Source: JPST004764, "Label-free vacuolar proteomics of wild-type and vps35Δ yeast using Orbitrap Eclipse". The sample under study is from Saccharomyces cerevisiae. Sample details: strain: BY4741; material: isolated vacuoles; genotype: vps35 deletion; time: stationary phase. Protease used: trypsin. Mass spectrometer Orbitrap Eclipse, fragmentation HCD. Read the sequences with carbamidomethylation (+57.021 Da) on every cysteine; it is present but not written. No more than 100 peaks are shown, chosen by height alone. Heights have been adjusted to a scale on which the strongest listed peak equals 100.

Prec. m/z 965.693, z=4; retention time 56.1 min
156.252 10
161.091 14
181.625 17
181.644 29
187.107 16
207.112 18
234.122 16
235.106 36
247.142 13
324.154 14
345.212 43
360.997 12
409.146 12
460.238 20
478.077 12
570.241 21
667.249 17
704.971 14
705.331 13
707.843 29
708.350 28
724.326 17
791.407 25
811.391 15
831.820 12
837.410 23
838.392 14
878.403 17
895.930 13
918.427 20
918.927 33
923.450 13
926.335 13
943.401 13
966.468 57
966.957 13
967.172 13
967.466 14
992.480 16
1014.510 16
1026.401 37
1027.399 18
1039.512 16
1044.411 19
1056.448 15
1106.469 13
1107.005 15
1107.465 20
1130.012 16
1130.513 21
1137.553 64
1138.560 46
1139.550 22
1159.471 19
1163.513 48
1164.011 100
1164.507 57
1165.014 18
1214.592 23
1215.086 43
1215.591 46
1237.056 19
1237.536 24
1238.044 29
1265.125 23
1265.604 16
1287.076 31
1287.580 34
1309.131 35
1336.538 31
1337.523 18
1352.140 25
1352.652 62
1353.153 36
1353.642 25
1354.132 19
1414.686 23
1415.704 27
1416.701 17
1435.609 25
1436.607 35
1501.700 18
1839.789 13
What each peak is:
y3	345.212
y4	460.238
y7	791.407
y9	992.480
y13	1414.686
y13++	707.843
y14	1501.700
y18++	1014.510
y23++	1214.592
y24++	1265.125
y26++	1352.140
b3	409.146
b6	667.249
b9	1044.411
b8-NH3	926.335
b9-H2O	1026.401
a2	234.122
y13++ isotope	708.350
b9-H2O isotope	1027.399
y23++ isotope	1215.086
y23++ 2nd isotope	1215.591
y26++ isotope	1352.652
y26++ 2nd isotope	1353.153
Peptide: NFM[+15.9949]GNSFETISSTGSNAAIIHYSPPVENSSMIDPTK 90%
Elemental formula: C166H255N43O59S2
Calculated mass: 3858.7717 Da
Protein: Putative Xaa-Pro aminopeptidase FRA1 (FRA1, Q07825)
Protein positions: 511-546
Protein's organism: Saccharomyces cerevisiae
Measured neutral mass: 3858.743 Da
Stretches of unproven order: N1-M3, G4-S6, F7-T9, G14-A18, I19-Y22, P24-E27, N28-S29, S30-I32, P34-K36